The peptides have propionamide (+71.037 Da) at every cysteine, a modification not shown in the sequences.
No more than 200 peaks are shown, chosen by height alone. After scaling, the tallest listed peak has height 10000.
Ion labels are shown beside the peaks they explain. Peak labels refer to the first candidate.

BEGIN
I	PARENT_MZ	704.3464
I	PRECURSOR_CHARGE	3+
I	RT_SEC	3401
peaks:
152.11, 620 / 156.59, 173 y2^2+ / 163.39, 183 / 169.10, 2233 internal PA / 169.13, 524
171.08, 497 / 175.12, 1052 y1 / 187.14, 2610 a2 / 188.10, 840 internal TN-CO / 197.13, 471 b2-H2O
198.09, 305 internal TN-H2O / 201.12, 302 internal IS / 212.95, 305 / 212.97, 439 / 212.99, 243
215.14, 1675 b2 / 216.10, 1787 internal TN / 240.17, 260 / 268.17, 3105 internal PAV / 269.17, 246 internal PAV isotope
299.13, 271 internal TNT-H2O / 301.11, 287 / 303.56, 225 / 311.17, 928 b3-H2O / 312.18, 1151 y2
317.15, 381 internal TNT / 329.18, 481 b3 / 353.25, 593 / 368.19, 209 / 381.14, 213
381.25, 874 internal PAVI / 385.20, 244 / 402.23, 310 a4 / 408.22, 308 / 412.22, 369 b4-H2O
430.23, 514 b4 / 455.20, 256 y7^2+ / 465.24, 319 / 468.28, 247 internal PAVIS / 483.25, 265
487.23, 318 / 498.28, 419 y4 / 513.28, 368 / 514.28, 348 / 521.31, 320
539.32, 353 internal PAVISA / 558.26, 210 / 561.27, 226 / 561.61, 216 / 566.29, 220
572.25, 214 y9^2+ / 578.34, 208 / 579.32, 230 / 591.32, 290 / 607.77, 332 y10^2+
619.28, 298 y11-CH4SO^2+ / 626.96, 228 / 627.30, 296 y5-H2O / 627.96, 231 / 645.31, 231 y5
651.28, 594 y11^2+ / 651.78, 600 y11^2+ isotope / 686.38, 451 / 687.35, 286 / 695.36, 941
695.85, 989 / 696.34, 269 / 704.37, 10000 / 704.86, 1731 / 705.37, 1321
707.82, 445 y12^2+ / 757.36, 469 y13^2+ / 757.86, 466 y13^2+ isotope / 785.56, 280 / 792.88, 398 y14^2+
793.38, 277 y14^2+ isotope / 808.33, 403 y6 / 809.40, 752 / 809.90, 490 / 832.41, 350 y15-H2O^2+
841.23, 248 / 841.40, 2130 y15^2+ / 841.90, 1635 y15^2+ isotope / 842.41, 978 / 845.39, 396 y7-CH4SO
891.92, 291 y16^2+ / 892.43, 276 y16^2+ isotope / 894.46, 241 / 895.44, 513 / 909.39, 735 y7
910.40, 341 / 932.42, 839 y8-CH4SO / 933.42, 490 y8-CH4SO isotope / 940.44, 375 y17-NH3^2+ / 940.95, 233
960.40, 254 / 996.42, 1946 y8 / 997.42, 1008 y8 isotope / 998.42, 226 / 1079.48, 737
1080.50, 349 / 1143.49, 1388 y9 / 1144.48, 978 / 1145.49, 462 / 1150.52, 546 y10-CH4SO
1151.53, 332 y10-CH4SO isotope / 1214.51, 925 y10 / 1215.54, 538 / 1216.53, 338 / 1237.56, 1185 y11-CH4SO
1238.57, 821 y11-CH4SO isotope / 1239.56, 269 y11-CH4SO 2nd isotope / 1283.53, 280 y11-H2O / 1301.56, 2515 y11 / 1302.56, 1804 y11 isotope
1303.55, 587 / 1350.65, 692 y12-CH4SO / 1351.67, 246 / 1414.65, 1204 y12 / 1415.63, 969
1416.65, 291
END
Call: LTNTPAVISAFSTM(diox)M(ox)SVHR
Reliability: fairly confident
Mods: dioxidation on M14 and oxidation on M15
Elemental formula: C89H147N25O30S2
Precursor mass error: -0.6 ppm
Intensity explained: 58%
Bond coverage: 16 of 18
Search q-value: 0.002
Protein match: ATP synthase peripheral stalk subunit OSCP, mitochondrial (ATP5PO, P13621)
Residues: 118-136
Organism: Bos taurus

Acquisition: Origin (species): Bos taurus. The digest was prepared with trypsin. Instrument = Q Exactive HF.